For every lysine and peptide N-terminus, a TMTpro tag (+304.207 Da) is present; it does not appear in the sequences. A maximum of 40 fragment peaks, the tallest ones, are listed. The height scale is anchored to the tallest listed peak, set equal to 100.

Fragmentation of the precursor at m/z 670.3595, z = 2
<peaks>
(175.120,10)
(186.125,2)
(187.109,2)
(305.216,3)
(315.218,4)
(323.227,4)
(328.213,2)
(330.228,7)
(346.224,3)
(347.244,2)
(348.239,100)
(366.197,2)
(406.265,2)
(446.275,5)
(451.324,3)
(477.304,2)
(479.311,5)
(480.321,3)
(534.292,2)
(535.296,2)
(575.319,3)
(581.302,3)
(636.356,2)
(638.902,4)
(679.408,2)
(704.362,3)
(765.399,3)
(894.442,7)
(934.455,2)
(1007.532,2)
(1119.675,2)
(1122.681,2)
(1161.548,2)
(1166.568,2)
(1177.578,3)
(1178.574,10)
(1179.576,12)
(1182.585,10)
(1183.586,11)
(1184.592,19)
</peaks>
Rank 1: TTEEELSAR
Probability correct: 99%
Runners-up: none
Mods: only the fixed ones
Elemental formula: C49[13C]7H95N13[15N]2O22
Monoisotopic mass: 1338.6952 Da
Protein's organism: Mus musculus
Neutral mass: 1338.704 Da
Order not shown by the fragments: T2-E3, S7-A8
Labelled peaks:
175.120 → y1
446.275 → y4
575.319 → y5
704.362 → y6
934.455 → y8
406.265 → b1
636.356 → b3
765.399 → b4
894.442 → b5
1007.532 → b6
305.216 → whole tag

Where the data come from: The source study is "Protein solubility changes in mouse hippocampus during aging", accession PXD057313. The sample was sourced from Mus musculus. Sample details: run type: fraction series; material: hippocampus; fraction: 13. Enzyme: trypsin. Recorded with HCD fragmentation (instrument: Orbitrap Exploris 480).